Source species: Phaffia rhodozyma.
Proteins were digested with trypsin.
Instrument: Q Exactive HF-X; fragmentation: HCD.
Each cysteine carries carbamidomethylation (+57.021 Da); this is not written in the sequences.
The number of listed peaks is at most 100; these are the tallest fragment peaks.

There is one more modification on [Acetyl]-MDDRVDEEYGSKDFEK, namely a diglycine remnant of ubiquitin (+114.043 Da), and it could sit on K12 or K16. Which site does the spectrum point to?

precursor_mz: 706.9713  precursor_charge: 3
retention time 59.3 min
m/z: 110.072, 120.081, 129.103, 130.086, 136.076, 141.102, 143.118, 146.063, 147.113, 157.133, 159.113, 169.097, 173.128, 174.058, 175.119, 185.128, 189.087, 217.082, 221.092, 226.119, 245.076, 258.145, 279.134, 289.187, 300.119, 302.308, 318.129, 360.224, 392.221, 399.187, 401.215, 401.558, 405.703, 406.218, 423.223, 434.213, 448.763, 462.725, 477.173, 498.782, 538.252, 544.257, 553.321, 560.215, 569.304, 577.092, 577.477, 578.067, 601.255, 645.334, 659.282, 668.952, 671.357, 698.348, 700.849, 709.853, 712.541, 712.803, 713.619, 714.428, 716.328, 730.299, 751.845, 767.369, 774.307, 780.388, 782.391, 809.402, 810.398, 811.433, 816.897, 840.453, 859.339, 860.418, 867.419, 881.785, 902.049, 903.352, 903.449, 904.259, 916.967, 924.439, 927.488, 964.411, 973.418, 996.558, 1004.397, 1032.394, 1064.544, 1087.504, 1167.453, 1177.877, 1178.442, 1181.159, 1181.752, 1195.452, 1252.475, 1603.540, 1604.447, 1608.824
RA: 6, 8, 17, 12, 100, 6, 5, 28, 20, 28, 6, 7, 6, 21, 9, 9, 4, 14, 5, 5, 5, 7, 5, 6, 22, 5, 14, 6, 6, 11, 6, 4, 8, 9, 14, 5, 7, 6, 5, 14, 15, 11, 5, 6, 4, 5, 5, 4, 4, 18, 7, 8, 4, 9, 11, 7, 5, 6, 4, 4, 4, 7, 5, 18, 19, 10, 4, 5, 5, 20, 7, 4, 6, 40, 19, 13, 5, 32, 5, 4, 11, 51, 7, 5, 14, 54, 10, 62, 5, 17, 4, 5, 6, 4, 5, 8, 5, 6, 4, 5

Take y(1) at 147.113, y(3) at 423.223 and y(4) at 538.252: this evidence fits K12 and not K16. The location is K12: [Acetyl]-MDDRVDEEYGSK[GG]DFEK.

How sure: 0.99
Matched peaks: F immonium = 120.081; y(1)-H2O = 129.103; y(1)-NH3 = 130.086; Y immonium = 136.076; a(1) = 146.063; y(1) = 147.113; b(1) = 174.058; internal DE-CO = 217.082; internal YG = 221.092; internal DE = 245.076; y(2)-H2O = 258.145; y(3) = 423.223; y(6)^2 = 434.213; y(7)^2 = 462.725; y(4) = 538.252; y(8)^2 = 544.257; b(4) = 560.215; b(5) = 659.282; b(6) = 774.307; y(5) = 780.388; y(6) = 867.419; b(7) = 903.352; y(7) = 924.439; y(15)-H2O^2 = 964.411; y(15)^2 = 973.418; a(8) = 1004.397; b(8) = 1032.394; y(8) = 1087.504; b(9) = 1195.452; b(10) = 1252.475